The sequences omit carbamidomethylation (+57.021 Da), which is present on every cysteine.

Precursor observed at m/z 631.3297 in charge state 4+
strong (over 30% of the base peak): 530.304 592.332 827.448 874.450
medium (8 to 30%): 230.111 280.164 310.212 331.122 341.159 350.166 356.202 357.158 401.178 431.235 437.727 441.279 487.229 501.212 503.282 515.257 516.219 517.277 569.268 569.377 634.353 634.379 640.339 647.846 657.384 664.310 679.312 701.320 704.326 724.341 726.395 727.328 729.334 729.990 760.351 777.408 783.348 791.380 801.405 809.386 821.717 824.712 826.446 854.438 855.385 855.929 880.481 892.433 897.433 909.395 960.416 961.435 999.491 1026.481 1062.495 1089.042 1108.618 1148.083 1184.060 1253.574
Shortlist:
1. [Acetyl]-LSGYHTPVEAIEPVIPHHELGGK 30%
2. something else 70%
Peak identities: 503.282 (y5) | 640.339 (y6) | 777.408 (y7) | 874.450 (y8) | 437.727 (y8(2+)) | 592.332 (y11(2+)) | 701.320 (b6) | 897.433 (b8) | 1026.481 (b9) | 647.846 (y12-H2O(2+)) | 310.212 (PVI internal)

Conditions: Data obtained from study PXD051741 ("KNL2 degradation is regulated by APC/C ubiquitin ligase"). The sample analysed here came from Arabidopsis thaliana. The peptides come from proteins digested with trypsin. Spectrometer: maXis.